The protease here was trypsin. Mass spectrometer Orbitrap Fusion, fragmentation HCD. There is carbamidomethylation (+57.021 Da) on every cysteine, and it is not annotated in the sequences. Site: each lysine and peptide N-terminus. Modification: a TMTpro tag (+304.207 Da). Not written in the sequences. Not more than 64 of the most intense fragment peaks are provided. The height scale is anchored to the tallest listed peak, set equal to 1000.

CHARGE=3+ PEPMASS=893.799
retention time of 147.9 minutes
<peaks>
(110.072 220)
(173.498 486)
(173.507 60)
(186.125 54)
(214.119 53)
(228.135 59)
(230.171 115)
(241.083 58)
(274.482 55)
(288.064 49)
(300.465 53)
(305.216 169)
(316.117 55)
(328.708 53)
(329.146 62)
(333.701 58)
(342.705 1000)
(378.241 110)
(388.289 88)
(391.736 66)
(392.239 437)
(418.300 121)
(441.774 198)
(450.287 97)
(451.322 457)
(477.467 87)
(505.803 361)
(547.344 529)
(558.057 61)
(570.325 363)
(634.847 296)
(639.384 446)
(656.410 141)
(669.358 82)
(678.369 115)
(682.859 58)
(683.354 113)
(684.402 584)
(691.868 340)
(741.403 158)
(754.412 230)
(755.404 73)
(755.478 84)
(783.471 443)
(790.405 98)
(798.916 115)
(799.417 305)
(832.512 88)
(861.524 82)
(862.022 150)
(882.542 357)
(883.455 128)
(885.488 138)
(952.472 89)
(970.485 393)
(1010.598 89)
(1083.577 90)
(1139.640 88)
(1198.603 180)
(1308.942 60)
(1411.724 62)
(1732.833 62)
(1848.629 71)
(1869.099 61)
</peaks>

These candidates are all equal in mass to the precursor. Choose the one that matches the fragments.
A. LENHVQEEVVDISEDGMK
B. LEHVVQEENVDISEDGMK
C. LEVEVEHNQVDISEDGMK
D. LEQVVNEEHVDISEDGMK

Candidate B: LEHVVQEENVDISEDGMK.

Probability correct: 0.99
Matched peaks:
imm. H 110.07
internal-NV-CO 186.13
internal-NV 214.12
internal-VQ 228.14
whole tag 305.22
internal-NVD 329.15
b3-H2O 2+ 333.70
b3 2+ 342.71
b4 2+ 392.24
b1 418.30
b5 2+ 441.77
y1 451.32
b6 2+ 505.80
b2 547.34
b7 2+ 570.33
b8 2+ 634.85
y3 639.38
a3 656.41
b9-H2O 2+ 682.86
b9-NH3 2+ 683.35
b3 684.40
b9 2+ 691.87
b10 2+ 741.40
y4 754.41
a4 755.48
b4 783.47
b11-NH3 2+ 790.41
b11 2+ 798.92
b5 882.54
y5 883.46
y6-H2O 952.47
y6 970.49
b6 1010.60
y7 1083.58
b7 1139.64
y8 1198.60
y10 1411.72